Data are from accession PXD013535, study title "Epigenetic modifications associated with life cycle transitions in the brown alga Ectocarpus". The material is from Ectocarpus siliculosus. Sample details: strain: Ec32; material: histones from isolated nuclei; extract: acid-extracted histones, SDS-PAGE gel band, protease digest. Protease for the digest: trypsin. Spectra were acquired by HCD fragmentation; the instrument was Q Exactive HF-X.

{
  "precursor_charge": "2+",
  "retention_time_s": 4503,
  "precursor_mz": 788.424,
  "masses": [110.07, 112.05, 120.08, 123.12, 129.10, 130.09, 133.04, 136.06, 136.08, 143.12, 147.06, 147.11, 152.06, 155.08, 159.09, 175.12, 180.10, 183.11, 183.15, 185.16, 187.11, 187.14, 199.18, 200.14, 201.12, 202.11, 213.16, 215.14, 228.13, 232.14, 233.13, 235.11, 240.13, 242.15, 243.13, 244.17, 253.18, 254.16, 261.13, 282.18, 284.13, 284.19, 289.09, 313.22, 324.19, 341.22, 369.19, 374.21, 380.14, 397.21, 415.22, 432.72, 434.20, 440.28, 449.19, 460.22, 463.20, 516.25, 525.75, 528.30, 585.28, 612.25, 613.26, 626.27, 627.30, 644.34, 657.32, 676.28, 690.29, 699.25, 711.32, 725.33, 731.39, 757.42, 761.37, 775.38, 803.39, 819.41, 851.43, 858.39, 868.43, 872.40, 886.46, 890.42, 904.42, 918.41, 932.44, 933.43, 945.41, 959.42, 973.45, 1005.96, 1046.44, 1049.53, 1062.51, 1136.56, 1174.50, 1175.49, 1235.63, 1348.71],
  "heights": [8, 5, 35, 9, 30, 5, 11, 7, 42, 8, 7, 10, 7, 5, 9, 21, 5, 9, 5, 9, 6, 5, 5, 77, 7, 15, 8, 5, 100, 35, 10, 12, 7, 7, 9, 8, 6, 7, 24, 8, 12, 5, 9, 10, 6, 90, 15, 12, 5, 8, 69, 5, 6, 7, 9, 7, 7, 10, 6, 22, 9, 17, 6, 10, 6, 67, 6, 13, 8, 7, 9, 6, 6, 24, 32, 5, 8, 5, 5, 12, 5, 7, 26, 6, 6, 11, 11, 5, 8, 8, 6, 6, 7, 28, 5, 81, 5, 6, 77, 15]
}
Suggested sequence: NLIVSYEIPISN[Deamidated]GR
Probability: 0.95
PTMs: deamidation on N12
Elemental formula: C70H114N18O23
Intensity explained: 51%
Bond coverage: 11 of 13
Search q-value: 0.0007
From protein: Uncharacterized protein (Esi_0099_0098, D8LUC9)
Neutral mass: 1574.833 Da
Marked peaks:
| m/z | ion |
|---|---|
| 175.12 | y1 |
| 232.14 | y2 |
| 434.20 | y4 |
| 644.34 | y6 |
| 757.42 | y7 |
| 886.46 | y8 |
| 1049.53 | y9 |
| 1136.56 | y10 |
| 1235.63 | y11 |
| 1348.71 | y12 |
| 731.39 | y13^2 |
| 228.13 | b2 |
| 341.22 | b3 |
| 440.28 | b4 |
| 324.19 | b3-17 |
| 200.14 | a2 |
| 313.22 | a3 |
| 183.11 | internal-IS-18 |
| 185.16 | internal-IV-28 |
| 187.11 | internal-VS |
| 201.12 | internal-IS |
| 213.16 | internal-IV |
| 215.14 | internal-EI-28 |
| 243.13 | internal-EI |
| 380.14 | internal-SYE |
| 136.08 | immonium Y |